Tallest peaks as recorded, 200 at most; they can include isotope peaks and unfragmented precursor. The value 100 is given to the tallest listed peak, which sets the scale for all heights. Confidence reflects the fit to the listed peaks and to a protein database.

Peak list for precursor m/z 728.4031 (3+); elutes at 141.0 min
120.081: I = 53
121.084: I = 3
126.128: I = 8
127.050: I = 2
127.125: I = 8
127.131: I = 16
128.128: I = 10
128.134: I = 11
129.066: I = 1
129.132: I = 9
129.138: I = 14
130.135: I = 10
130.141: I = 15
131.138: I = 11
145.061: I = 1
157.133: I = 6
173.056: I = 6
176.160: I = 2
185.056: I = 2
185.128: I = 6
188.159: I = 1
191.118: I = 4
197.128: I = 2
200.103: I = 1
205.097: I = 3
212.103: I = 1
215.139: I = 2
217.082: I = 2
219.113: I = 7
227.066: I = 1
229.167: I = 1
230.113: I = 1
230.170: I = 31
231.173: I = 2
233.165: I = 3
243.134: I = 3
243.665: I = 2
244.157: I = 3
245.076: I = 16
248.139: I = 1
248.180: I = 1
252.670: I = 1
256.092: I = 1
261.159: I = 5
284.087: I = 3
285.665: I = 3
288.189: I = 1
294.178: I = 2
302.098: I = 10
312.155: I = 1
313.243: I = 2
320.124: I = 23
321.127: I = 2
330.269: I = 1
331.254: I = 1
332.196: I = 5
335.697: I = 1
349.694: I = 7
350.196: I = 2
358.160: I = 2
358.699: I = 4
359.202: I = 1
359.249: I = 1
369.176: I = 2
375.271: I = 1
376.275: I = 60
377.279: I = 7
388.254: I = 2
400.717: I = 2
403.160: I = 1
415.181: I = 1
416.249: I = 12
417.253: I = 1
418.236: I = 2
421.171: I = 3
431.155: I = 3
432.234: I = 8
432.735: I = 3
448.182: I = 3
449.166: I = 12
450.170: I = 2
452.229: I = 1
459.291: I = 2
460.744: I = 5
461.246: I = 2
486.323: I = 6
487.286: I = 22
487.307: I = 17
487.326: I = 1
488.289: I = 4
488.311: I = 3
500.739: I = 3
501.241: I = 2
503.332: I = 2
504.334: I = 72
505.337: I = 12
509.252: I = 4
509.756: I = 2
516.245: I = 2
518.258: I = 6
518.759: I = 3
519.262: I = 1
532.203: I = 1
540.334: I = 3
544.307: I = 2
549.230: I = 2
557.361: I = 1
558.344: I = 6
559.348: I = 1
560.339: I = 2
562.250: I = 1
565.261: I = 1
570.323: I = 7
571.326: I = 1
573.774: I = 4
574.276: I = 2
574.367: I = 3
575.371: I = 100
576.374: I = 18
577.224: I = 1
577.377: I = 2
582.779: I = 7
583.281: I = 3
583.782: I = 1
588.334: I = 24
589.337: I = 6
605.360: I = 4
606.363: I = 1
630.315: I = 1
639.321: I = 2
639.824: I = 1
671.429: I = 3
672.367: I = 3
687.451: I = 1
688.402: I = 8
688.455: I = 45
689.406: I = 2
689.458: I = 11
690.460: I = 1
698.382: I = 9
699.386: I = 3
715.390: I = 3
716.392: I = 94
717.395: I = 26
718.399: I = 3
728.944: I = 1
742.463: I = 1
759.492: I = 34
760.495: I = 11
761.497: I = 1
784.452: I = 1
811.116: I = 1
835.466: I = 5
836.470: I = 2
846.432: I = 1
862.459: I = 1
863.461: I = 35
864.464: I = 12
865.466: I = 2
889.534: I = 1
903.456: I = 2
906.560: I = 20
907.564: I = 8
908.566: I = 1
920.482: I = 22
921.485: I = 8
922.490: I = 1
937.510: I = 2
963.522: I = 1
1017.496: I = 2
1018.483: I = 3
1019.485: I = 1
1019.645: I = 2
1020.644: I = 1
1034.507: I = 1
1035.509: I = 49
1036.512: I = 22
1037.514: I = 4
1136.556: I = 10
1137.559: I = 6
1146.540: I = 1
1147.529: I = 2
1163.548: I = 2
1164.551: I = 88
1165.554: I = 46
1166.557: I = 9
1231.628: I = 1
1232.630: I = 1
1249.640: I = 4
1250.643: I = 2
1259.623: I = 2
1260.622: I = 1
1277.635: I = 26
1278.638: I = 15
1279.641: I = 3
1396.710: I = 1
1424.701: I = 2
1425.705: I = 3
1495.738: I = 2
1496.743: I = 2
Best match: [TMT6plex]-WATQFGDELFALAQK[TMT6plex] (prob. 0.99)
PTMs: a TMT 6/10/11-plex tag on the N-terminus and a TMT 6/10/11-plex tag on K15 | Backbone bonds with an ion: 14 of 14 | Protein: Ca[2+] channel Muscle-specific alpha2/delta subunit, isoform A (Ca-Ma2d, Q8IP22) | Species: Drosophila melanogaster | Measured neutral mass: 2182.187 Da | Stretches of unproven order: none
Fragment annotation:
  120.08 imm(F)
  121.08 imm(F) 13C
  126.13 reporter ion
  127.13 reporter ion
  127.13 reporter ion
  128.13 reporter ion
  128.13 reporter ion
  129.13 reporter ion
  129.14 reporter ion
  130.14 reporter ion
  130.14 reporter ion
  131.14 reporter ion
  145.06 int(GD-CO)
  157.13 int(AL-CO)
  173.06 int(GD)
  185.13 int(AL)
  191.12 int(FA-CO)
  200.10 int(AQ)
  205.10 int(FG)
  212.10 int(TQ-H2O)
  215.14 int(EL-CO)
  217.08 int(DE-CO)
  219.11 int(FA)
  227.07 int(DE-H2O)
  230.11 int(TQ)
  230.17 tag ion
  231.17 tag ion 13C
  233.17 int(LF-CO)
  243.13 int(EL)
  244.16 y2-NH3++
  245.08 int(DE)
  252.67 y2++
  261.16 int(LF)
  284.09 int(GDE-H2O)
  288.19 y3++
  302.10 int(GDE)
  320.12 int(FGD)
  321.13 int(FGD) 13C
  332.20 int(LFA)
  358.16 int(DEL)
  359.25 y1-NH3
  376.28 y1
  377.28 y1 13C
  388.25 a1
  415.18 int(GDEL)
  416.25 b1
  417.25 b1 13C
  448.18 int(QFGD)
  449.17 int(FGDE)
  450.17 int(FGDE) 13C
  459.29 a2
  486.32 y2-H2O
  487.29 b2
  487.31 y2-NH3
  487.33 y2-H2O 13C
  488.29 b2 13C
  488.31 y2-NH3 13C
  504.33 y2
  505.34 y2 13C
  557.36 y3-H2O
  558.34 y3-NH3
  559.35 y3-NH3 13C
  560.34 a3
  570.32 b3-H2O
  571.33 b3-H2O 13C
  575.37 y3
  576.37 y3 13C
  577.38 y3 13C2
  588.33 b3
  589.34 b3 13C
  671.43 y4-NH3
  688.40 a4
  688.46 y4
  689.41 a4 13C
  689.46 y4 13C
  690.46 y4 13C2
  698.38 b4-H2O
  699.39 b4-H2O 13C
  716.39 b4
  717.40 b4 13C
  718.40 b4 13C2
  742.46 y5-NH3
  759.49 y5
  760.50 y5 13C
  761.50 y5 13C2
  835.47 a5
  836.47 a5 13C
  846.43 b5-NH3
  863.46 b5
  864.46 b5 13C
  865.47 b5 13C2
  889.53 y6-NH3
  903.46 b6-NH3
  906.56 y6
  907.56 y6 13C
  908.57 y6 13C2
  920.48 b6
  921.49 b6 13C
  922.49 b6 13C2
  1017.50 b7-H2O
  1018.48 b7-NH3
  1019.49 b7-NH3 13C
  1019.65 y7
  1020.64 y7 13C
  1035.51 b7
  1036.51 b7 13C
  1037.51 b7 13C2
  1136.56 a8
  1137.56 a8 13C
  1146.54 b8-H2O
  1147.53 b8-NH3
  1164.55 b8
  1165.55 b8 13C
  1166.56 b8 13C2
  1249.64 a9
  1250.64 a9 13C
  1259.62 b9-H2O
  1260.62 b9-H2O 13C
  1277.64 b9
  1278.64 b9 13C
  1279.64 b9 13C2
  1396.71 a10
  1424.70 b10
  1425.71 b10 13C
  1495.74 b11
  1496.74 b11 13C

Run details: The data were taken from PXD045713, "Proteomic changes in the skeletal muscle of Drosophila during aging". Species sampled: Drosophila melanogaster. Proteins were cut into peptides with trypsin. Fragmentation: HCD; instrument: Orbitrap Fusion.